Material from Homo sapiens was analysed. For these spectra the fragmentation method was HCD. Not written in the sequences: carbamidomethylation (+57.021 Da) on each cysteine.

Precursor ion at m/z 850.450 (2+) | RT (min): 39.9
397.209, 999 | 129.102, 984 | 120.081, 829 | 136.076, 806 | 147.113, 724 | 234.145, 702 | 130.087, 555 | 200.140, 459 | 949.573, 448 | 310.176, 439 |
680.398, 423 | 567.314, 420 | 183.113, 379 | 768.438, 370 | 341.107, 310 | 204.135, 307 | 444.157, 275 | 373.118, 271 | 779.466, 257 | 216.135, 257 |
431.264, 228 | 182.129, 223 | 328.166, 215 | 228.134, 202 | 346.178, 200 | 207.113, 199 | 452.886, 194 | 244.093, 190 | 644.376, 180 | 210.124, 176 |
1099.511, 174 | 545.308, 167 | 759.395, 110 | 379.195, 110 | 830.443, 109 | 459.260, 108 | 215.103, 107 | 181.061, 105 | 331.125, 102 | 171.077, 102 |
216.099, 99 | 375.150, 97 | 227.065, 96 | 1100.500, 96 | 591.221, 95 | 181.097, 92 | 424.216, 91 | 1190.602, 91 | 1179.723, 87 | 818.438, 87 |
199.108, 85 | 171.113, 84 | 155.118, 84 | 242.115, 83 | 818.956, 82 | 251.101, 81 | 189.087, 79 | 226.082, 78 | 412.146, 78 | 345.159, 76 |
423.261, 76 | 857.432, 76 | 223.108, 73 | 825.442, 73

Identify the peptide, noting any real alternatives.
STADM[Oxidation]TKGLVLGIYSK
Estimated probability: 99%

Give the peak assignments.
129.102 y1-H2O, 130.087 y1-NH3, 136.076 imm. Y, 147.113 y1, 171.077 b2-H2O, 189.087 b2, 216.135 y2-H2O, 234.145 y2, 242.115 b3-H2O, 375.150 b4, 379.195 y3-H2O, 397.209 y3, 567.314 y5, 680.398 y6, 779.466 y7, 857.432 b9-CH4SO, 949.573 y9, 1190.602 b12

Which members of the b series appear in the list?
b2, b4 and b12.

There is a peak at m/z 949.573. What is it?
The ion y9 accounts for m/z 949.573: the last 9 residues (GLVLGIYSK), charge 1+.